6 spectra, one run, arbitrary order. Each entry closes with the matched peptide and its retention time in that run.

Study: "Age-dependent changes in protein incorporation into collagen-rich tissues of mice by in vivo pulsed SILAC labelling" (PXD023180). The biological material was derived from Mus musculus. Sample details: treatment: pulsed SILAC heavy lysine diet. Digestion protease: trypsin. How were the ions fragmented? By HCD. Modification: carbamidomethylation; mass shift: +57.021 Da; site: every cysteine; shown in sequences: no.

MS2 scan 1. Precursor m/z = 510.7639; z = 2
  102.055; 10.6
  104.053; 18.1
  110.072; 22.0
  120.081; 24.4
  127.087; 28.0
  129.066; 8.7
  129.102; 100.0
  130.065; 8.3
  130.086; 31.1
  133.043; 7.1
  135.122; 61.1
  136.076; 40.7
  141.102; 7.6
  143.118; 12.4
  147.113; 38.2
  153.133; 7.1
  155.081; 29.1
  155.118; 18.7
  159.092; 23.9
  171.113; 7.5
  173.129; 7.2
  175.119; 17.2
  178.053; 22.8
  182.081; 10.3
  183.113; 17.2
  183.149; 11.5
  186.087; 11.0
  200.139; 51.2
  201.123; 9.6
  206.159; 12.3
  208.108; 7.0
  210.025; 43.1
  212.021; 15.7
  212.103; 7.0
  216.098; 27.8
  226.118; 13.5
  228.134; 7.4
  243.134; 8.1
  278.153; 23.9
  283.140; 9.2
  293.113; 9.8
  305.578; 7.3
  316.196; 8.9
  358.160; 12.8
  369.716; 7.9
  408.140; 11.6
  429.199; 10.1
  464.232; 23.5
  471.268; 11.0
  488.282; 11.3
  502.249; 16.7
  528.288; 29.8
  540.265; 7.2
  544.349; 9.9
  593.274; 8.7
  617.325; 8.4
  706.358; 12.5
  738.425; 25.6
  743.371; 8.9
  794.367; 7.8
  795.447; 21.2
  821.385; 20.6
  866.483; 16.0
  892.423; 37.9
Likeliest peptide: KADLEWMK
Estimated confidence: near certain
Labelled peaks:
  102.055; 10.6 (E immonium)
  104.053; 18.1 (M immonium)
  110.072; 22.0 (unknown)
  120.081; 24.4 (unknown)
  127.087; 28.0 (unknown)
  129.066; 8.7 (unknown)
  129.102; 100.0 (y1-H2O+)
  130.065; 8.3 (unknown)
  130.086; 31.1 (y1-NH3+)
  133.043; 7.1 (unknown)
  135.122; 61.1 (unknown)
  136.076; 40.7 (unknown)
  141.102; 7.6 (unknown)
  143.118; 12.4 (unknown)
  147.113; 38.2 (y1+)
  153.133; 7.1 (unknown)
  155.081; 29.1 (unknown)
  155.118; 18.7 (unknown)
  159.092; 23.9 (W immonium)
  171.113; 7.5 (unknown)
  173.129; 7.2 (unknown)
  175.119; 17.2 (unknown)
  178.053; 22.8 (unknown)
  182.081; 10.3 (unknown)
  183.113; 17.2 (b2-NH3+)
  183.149; 11.5 (unknown)
  186.087; 11.0 (unknown)
  200.139; 51.2 (b2+)
  201.123; 9.6 (unknown)
  206.159; 12.3 (unknown)
  208.108; 7.0 (unknown)
  210.025; 43.1 (unknown)
  212.021; 15.7 (unknown)
  212.103; 7.0 (unknown)
  216.098; 27.8 (unknown)
  226.118; 13.5 (unknown)
  228.134; 7.4 (unknown)
  243.134; 8.1 (unknown)
  278.153; 23.9 (y2+)
  283.140; 9.2 (unknown)
  293.113; 9.8 (unknown)
  305.578; 7.3 (unknown)
  316.196; 8.9 (unknown)
  358.160; 12.8 (internal-DLE)
  369.716; 7.9 (unknown)
  408.140; 11.6 (unknown)
  429.199; 10.1 (b7-NH3++)
  464.232; 23.5 (y3+)
  471.268; 11.0 (unknown)
  488.282; 11.3 (unknown)
  502.249; 16.7 (prec-NH3++)
  528.288; 29.8 (unknown)
  540.265; 7.2 (b5-NH3+)
  544.349; 9.9 (unknown)
  593.274; 8.7 (y4+)
  617.325; 8.4 (unknown)
  706.358; 12.5 (y5+)
  738.425; 25.6 (unknown)
  743.371; 8.9 (b6+)
  794.367; 7.8 (unknown)
  795.447; 21.2 (unknown)
  821.385; 20.6 (y6+)
  866.483; 16.0 (unknown)
  892.423; 37.9 (y7+)
Eluted at 34.4 min

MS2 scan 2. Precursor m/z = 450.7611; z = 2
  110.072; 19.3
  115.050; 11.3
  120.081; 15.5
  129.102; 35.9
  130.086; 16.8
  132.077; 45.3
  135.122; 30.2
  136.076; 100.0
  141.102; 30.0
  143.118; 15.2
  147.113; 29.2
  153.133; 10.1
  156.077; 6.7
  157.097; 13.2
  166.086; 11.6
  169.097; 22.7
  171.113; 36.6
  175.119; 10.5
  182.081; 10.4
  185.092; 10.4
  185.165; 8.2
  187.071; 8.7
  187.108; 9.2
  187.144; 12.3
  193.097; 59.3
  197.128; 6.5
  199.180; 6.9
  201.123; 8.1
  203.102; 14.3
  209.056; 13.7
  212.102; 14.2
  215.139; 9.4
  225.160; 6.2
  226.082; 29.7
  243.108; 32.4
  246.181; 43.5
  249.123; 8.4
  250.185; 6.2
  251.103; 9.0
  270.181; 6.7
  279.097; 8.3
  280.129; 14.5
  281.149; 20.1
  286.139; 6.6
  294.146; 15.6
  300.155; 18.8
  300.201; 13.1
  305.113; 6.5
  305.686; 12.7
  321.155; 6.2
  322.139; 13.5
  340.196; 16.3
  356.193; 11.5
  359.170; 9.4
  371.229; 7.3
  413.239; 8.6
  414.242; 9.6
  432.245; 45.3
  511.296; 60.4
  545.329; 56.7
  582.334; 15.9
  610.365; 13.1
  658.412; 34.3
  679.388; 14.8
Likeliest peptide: NQLLGEVK
Estimated confidence: near certain
Labelled peaks:
  110.072; 19.3 (unknown)
  115.050; 11.3 (unknown)
  120.081; 15.5 (unknown)
  129.102; 35.9 (y1-H2O+)
  130.086; 16.8 (y1-NH3+)
  132.077; 45.3 (unknown)
  135.122; 30.2 (unknown)
  136.076; 100.0 (unknown)
  141.102; 30.0 (unknown)
  143.118; 15.2 (unknown)
  147.113; 29.2 (y1+)
  153.133; 10.1 (unknown)
  156.077; 6.7 (unknown)
  157.097; 13.2 (unknown)
  166.086; 11.6 (unknown)
  169.097; 22.7 (unknown)
  171.113; 36.6 (unknown)
  175.119; 10.5 (unknown)
  182.081; 10.4 (unknown)
  185.092; 10.4 (unknown)
  185.165; 8.2 (unknown)
  187.071; 8.7 (unknown)
  187.108; 9.2 (unknown)
  187.144; 12.3 (unknown)
  193.097; 59.3 (unknown)
  197.128; 6.5 (unknown)
  199.180; 6.9 (unknown)
  201.123; 8.1 (unknown)
  203.102; 14.3 (unknown)
  209.056; 13.7 (unknown)
  212.102; 14.2 (unknown)
  215.139; 9.4 (unknown)
  225.160; 6.2 (unknown)
  226.082; 29.7 (b2-NH3+)
  243.108; 32.4 (b2+)
  246.181; 43.5 (y2+)
  249.123; 8.4 (unknown)
  250.185; 6.2 (unknown)
  251.103; 9.0 (unknown)
  270.181; 6.7 (unknown)
  279.097; 8.3 (unknown)
  280.129; 14.5 (unknown)
  281.149; 20.1 (unknown)
  286.139; 6.6 (internal-GEV)
  294.146; 15.6 (unknown)
  300.155; 18.8 (internal-LGE)
  300.201; 13.1 (unknown)
  305.113; 6.5 (unknown)
  305.686; 12.7 (unknown)
  321.155; 6.2 (unknown)
  322.139; 13.5 (unknown)
  340.196; 16.3 (unknown)
  356.193; 11.5 (b3+)
  359.170; 9.4 (unknown)
  371.229; 7.3 (unknown)
  413.239; 8.6 (internal-LLGE)
  414.242; 9.6 (unknown)
  432.245; 45.3 (y4+)
  511.296; 60.4 (unknown)
  545.329; 56.7 (y5+)
  582.334; 15.9 (unknown)
  610.365; 13.1 (unknown)
  658.412; 34.3 (y6+)
  679.388; 14.8 (unknown)
Eluted at 33.7 min

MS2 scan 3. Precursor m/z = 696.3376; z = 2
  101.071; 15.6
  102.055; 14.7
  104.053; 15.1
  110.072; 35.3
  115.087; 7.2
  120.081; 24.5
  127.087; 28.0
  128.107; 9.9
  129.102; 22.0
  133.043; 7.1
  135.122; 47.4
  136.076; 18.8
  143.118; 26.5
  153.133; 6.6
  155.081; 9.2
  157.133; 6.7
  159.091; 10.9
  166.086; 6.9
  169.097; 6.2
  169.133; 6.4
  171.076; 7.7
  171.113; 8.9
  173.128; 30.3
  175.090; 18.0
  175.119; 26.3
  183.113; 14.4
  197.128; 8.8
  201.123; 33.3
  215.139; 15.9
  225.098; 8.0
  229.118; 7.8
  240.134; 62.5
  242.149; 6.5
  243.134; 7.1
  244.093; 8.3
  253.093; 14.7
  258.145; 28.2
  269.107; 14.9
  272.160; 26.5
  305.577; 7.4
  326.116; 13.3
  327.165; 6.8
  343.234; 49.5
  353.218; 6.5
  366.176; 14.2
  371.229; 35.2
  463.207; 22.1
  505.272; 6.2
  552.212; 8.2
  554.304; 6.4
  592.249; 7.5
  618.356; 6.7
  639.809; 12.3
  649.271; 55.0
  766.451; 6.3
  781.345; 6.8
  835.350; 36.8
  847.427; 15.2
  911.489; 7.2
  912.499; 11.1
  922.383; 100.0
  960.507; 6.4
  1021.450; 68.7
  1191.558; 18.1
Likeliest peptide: VTGIVSWGEGCAR
Estimated confidence: near certain
Labelled peaks:
  101.071; 15.6 (unknown)
  102.055; 14.7 (E immonium)
  104.053; 15.1 (unknown)
  110.072; 35.3 (unknown)
  115.087; 7.2 (unknown)
  120.081; 24.5 (unknown)
  127.087; 28.0 (unknown)
  128.107; 9.9 (unknown)
  129.102; 22.0 (unknown)
  133.043; 7.1 (C(cam) immonium)
  135.122; 47.4 (unknown)
  136.076; 18.8 (unknown)
  143.118; 26.5 (internal-GI-CO)
  153.133; 6.6 (unknown)
  155.081; 9.2 (unknown)
  157.133; 6.7 (unknown)
  159.091; 10.9 (W immonium)
  166.086; 6.9 (unknown)
  169.097; 6.2 (unknown)
  169.133; 6.4 (unknown)
  171.076; 7.7 (unknown)
  171.113; 8.9 (internal-GI)
  173.128; 30.3 (a2+)
  175.090; 18.0 (unknown)
  175.119; 26.3 (y1+)
  183.113; 14.4 (b2-H2O+)
  197.128; 8.8 (unknown)
  201.123; 33.3 (b2+)
  215.139; 15.9 (unknown)
  225.098; 8.0 (unknown)
  229.118; 7.8 (unknown)
  240.134; 62.5 (b3-H2O+)
  242.149; 6.5 (unknown)
  243.134; 7.1 (unknown)
  244.093; 8.3 (internal-GEG)
  253.093; 14.7 (unknown)
  258.145; 28.2 (b3+)
  269.107; 14.9 (unknown)
  272.160; 26.5 (internal-TGI)
  305.577; 7.4 (unknown)
  326.116; 13.3 (unknown)
  327.165; 6.8 (unknown)
  343.234; 49.5 (a4+)
  353.218; 6.5 (b4-H2O+)
  366.176; 14.2 (unknown)
  371.229; 35.2 (b4+)
  463.207; 22.1 (y4+)
  505.272; 6.2 (unknown)
  552.212; 8.2 (unknown)
  554.304; 6.4 (unknown)
  592.249; 7.5 (y5+)
  618.356; 6.7 (unknown)
  639.809; 12.3 (unknown)
  649.271; 55.0 (y6+)
  766.451; 6.3 (unknown)
  781.345; 6.8 (unknown)
  835.350; 36.8 (y7+)
  847.427; 15.2 (unknown)
  911.489; 7.2 (unknown)
  912.499; 11.1 (unknown)
  922.383; 100.0 (y8+)
  960.507; 6.4 (unknown)
  1021.450; 68.7 (y9+)
  1191.558; 18.1 (y11+)
Eluted at 42.9 min

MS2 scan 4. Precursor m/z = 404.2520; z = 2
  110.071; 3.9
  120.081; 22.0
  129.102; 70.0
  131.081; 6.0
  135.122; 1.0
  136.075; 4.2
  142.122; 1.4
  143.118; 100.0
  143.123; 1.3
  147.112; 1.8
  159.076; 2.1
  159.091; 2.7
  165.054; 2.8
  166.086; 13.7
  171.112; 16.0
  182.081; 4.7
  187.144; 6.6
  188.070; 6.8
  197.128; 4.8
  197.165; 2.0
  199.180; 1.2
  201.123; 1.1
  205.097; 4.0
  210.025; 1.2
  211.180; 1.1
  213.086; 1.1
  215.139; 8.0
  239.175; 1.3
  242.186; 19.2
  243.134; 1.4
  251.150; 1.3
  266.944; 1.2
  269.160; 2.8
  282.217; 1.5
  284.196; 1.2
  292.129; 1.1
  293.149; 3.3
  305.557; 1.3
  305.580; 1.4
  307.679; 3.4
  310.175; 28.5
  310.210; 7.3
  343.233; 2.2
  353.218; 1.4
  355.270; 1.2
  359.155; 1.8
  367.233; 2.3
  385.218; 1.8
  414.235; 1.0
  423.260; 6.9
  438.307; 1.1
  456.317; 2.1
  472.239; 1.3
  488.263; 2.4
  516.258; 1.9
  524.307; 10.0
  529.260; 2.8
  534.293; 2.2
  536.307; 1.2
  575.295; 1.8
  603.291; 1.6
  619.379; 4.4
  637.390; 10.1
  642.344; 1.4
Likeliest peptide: GILTLKY
Estimated confidence: near certain
Labelled peaks:
  110.071; 3.9 (unknown)
  120.081; 22.0 (unknown)
  129.102; 70.0 (unknown)
  131.081; 6.0 (unknown)
  135.122; 1.0 (unknown)
  136.075; 4.2 (Y immonium)
  142.122; 1.4 (unknown)
  143.118; 100.0 (a2+)
  143.123; 1.3 (unknown)
  147.112; 1.8 (unknown)
  159.076; 2.1 (unknown)
  159.091; 2.7 (unknown)
  165.054; 2.8 (unknown)
  166.086; 13.7 (unknown)
  171.112; 16.0 (b2+)
  182.081; 4.7 (y1+)
  187.144; 6.6 (internal-LT-CO)
  188.070; 6.8 (unknown)
  197.128; 4.8 (internal-LT-H2O)
  197.165; 2.0 (unknown)
  199.180; 1.2 (unknown)
  201.123; 1.1 (unknown)
  205.097; 4.0 (unknown)
  210.025; 1.2 (unknown)
  211.180; 1.1 (unknown)
  213.086; 1.1 (unknown)
  215.139; 8.0 (internal-LT)
  239.175; 1.3 (unknown)
  242.186; 19.2 (internal-LK)
  243.134; 1.4 (unknown)
  251.150; 1.3 (unknown)
  266.944; 1.2 (unknown)
  269.160; 2.8 (unknown)
  282.217; 1.5 (unknown)
  284.196; 1.2 (b3+)
  292.129; 1.1 (unknown)
  293.149; 3.3 (y2-NH3+)
  305.557; 1.3 (unknown)
  305.580; 1.4 (unknown)
  307.679; 3.4 (unknown)
  310.175; 28.5 (y2+)
  310.210; 7.3 (unknown)
  343.233; 2.2 (internal-TLK)
  353.218; 1.4 (unknown)
  355.270; 1.2 (unknown)
  359.155; 1.8 (unknown)
  367.233; 2.3 (b4-H2O+)
  385.218; 1.8 (unknown)
  414.235; 1.0 (unknown)
  423.260; 6.9 (y3+)
  438.307; 1.1 (unknown)
  456.317; 2.1 (internal-LTLK)
  472.239; 1.3 (unknown)
  488.263; 2.4 (unknown)
  516.258; 1.9 (unknown)
  524.307; 10.0 (y4+)
  529.260; 2.8 (unknown)
  534.293; 2.2 (unknown)
  536.307; 1.2 (unknown)
  575.295; 1.8 (unknown)
  603.291; 1.6 (unknown)
  619.379; 4.4 (y5-H2O+)
  637.390; 10.1 (y5+)
  642.344; 1.4 (unknown)
Eluted at 45.2 min

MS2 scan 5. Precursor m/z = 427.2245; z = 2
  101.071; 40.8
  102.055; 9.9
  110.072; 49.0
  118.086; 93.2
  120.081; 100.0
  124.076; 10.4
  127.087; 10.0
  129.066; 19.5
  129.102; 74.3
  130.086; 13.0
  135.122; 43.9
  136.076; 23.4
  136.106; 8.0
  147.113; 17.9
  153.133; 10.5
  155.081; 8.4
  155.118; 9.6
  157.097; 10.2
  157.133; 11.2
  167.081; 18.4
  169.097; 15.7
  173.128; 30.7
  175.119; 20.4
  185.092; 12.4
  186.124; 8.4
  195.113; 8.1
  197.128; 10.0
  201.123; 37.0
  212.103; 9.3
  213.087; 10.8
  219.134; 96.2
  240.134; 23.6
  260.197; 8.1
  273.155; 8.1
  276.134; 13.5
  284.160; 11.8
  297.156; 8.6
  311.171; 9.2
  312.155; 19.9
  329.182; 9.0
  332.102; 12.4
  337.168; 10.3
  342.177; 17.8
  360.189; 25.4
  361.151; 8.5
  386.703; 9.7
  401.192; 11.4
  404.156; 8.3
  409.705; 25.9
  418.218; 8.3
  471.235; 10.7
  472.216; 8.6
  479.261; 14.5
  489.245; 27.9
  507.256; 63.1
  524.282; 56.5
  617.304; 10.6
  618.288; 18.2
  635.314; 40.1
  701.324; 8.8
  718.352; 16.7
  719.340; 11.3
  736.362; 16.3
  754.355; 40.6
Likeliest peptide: KGSSFQTV
Estimated confidence: near certain
Labelled peaks:
  101.071; 40.8 (Q immonium)
  102.055; 9.9 (unknown)
  110.072; 49.0 (unknown)
  118.086; 93.2 (y1+)
  120.081; 100.0 (F immonium)
  124.076; 10.4 (unknown)
  127.087; 10.0 (unknown)
  129.066; 19.5 (unknown)
  129.102; 74.3 (unknown)
  130.086; 13.0 (unknown)
  135.122; 43.9 (unknown)
  136.076; 23.4 (unknown)
  136.106; 8.0 (unknown)
  147.113; 17.9 (unknown)
  153.133; 10.5 (unknown)
  155.081; 8.4 (unknown)
  155.118; 9.6 (unknown)
  157.097; 10.2 (unknown)
  157.133; 11.2 (unknown)
  167.081; 18.4 (unknown)
  169.097; 15.7 (b2-NH3+)
  173.128; 30.7 (unknown)
  175.119; 20.4 (unknown)
  185.092; 12.4 (unknown)
  186.124; 8.4 (b2+)
  195.113; 8.1 (unknown)
  197.128; 10.0 (unknown)
  201.123; 37.0 (y2-H2O+)
  212.103; 9.3 (unknown)
  213.087; 10.8 (unknown)
  219.134; 96.2 (y2+)
  240.134; 23.6 (unknown)
  260.197; 8.1 (unknown)
  273.155; 8.1 (b3+)
  276.134; 13.5 (internal-FQ)
  284.160; 11.8 (unknown)
  297.156; 8.6 (unknown)
  311.171; 9.2 (unknown)
  312.155; 19.9 (unknown)
  329.182; 9.0 (y3-H2O+)
  332.102; 12.4 (unknown)
  337.168; 10.3 (unknown)
  342.177; 17.8 (b4-H2O+)
  360.189; 25.4 (b4+)
  361.151; 8.5 (unknown)
  386.703; 9.7 (unknown)
  401.192; 11.4 (unknown)
  404.156; 8.3 (unknown)
  409.705; 25.9 (unknown)
  418.218; 8.3 (prec-H2O++)
  471.235; 10.7 (unknown)
  472.216; 8.6 (unknown)
  479.261; 14.5 (a5+)
  489.245; 27.9 (b5-H2O+)
  507.256; 63.1 (b5+)
  524.282; 56.5 (unknown)
  617.304; 10.6 (b6-H2O+)
  618.288; 18.2 (b6-NH3+)
  635.314; 40.1 (b6+)
  701.324; 8.8 (unknown)
  718.352; 16.7 (b7-H2O+)
  719.340; 11.3 (b7-NH3+)
  736.362; 16.3 (b7+)
  754.355; 40.6 (unknown)
Eluted at 27.9 min

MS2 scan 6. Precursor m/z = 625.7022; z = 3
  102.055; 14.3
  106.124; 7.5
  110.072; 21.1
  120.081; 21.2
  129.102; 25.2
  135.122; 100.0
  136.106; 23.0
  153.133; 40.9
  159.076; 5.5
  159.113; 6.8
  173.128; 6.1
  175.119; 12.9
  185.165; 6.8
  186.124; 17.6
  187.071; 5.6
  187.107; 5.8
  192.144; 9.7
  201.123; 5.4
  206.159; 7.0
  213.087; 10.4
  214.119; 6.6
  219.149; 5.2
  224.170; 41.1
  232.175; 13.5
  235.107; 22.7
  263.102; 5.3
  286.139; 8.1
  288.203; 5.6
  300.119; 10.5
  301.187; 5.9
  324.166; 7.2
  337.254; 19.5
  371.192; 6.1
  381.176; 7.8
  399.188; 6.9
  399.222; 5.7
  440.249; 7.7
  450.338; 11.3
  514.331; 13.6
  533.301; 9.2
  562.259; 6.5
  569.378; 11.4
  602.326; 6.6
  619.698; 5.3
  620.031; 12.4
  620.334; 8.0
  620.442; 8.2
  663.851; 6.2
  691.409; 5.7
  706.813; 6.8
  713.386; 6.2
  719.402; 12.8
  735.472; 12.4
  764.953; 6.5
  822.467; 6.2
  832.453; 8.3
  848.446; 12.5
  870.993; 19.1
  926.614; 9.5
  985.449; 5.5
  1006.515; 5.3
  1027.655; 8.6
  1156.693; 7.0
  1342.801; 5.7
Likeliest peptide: K[Label:13C(6)]PDSVSVETGK[Label:13C(6)]DAVILAK[Label:13C(6)]
Estimated confidence: near certain
Labelled peaks:
  102.055; 14.3 (E immonium)
  106.124; 7.5 (unknown)
  110.072; 21.1 (unknown)
  120.081; 21.2 (unknown)
  129.102; 25.2 (unknown)
  135.122; 100.0 (y1-H2O+)
  136.106; 23.0 (y1-NH3+)
  153.133; 40.9 (y1+)
  159.076; 5.5 (internal-TG)
  159.113; 6.8 (internal-SV-CO)
  173.128; 6.1 (unknown)
  175.119; 12.9 (unknown)
  185.165; 6.8 (unknown)
  186.124; 17.6 (unknown)
  187.071; 5.6 (internal-DA)
  187.107; 5.8 (internal-SV)
  192.144; 9.7 (internal-GK[Label:13C(6)])
  201.123; 5.4 (unknown)
  206.159; 7.0 (y2-H2O+)
  213.087; 10.4 (internal-PD)
  214.119; 6.6 (unknown)
  219.149; 5.2 (unknown)
  224.170; 41.1 (y2+)
  232.175; 13.5 (b2+)
  235.107; 22.7 (unknown)
  263.102; 5.3 (unknown)
  286.139; 8.1 (internal-DAV)
  288.203; 5.6 (unknown)
  300.119; 10.5 (internal-PDS)
  301.187; 5.9 (unknown)
  324.166; 7.2 (unknown)
  337.254; 19.5 (y3+)
  371.192; 6.1 (unknown)
  381.176; 7.8 (unknown)
  399.188; 6.9 (internal-PDSV)
  399.222; 5.7 (internal-DAVI)
  440.249; 7.7 (unknown)
  450.338; 11.3 (y4+)
  514.331; 13.6 (y10++)
  533.301; 9.2 (b5+)
  562.259; 6.5 (unknown)
  569.378; 11.4 (unknown)
  602.326; 6.6 (b6-H2O+)
  619.698; 5.3 (prec-H2O+++)
  620.031; 12.4 (prec-NH3+++)
  620.334; 8.0 (b6+)
  620.442; 8.2 (y6+)
  663.851; 6.2 (b13++)
  691.409; 5.7 (a7+)
  706.813; 6.8 (unknown)
  713.386; 6.2 (b14++)
  719.402; 12.8 (b7+)
  735.472; 12.4 (y7+)
  764.953; 6.5 (y15++)
  822.467; 6.2 (y16++)
  832.453; 8.3 (unknown)
  848.446; 12.5 (b8+)
  870.993; 19.1 (y17++)
  926.614; 9.5 (y9+)
  985.449; 5.5 (unknown)
  1006.515; 5.3 (b10+)
  1027.655; 8.6 (y10+)
  1156.693; 7.0 (y11+)
  1342.801; 5.7 (y13+)
Eluted at 34.3 min